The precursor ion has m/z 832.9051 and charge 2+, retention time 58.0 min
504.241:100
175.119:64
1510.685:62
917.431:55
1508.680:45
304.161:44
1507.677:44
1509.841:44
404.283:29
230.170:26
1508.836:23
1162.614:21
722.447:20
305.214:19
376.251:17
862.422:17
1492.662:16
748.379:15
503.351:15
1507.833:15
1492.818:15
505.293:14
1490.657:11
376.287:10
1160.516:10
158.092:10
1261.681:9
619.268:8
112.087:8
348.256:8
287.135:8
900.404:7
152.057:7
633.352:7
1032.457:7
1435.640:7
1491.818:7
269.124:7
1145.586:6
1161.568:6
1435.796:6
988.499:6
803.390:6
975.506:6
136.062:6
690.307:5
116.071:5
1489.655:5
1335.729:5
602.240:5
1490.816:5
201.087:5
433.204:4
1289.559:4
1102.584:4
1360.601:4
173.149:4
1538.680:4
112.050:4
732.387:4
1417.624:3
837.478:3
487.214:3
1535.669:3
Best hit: (tmtpro)-AEQDNLADAEER, probability 99%
Calculated mass: 1663.7974 Da
Error: -1.1 ppm
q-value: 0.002
Fragment assignments:
112.087	R-NH3 immonium
158.092	y(1)-NH3
175.119	y(1)
201.087	int(AE)
287.135	y(2)-NH3
304.161	y(2)
305.214	tag ion
348.256	a(1)
376.251	b(1)
433.204	y(3)
487.214	y(4)-NH3
504.241	y(4)
505.293	b(2)
602.240	y(5)-NH3
619.268	y(5)
633.352	b(3)
690.307	y(6)
748.379	b(4)
803.390	y(7)
862.422	b(5)
900.404	y(8)-NH3
917.431	y(8)
975.506	b(6)
1032.457	y(9)
1160.516	y(10)
1161.568	b(8)
1289.559	y(11)

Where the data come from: Organism: Homo sapiens. Protease: trypsin. The spectra come from Orbitrap Exploris 480, and fragmentation was by HCD.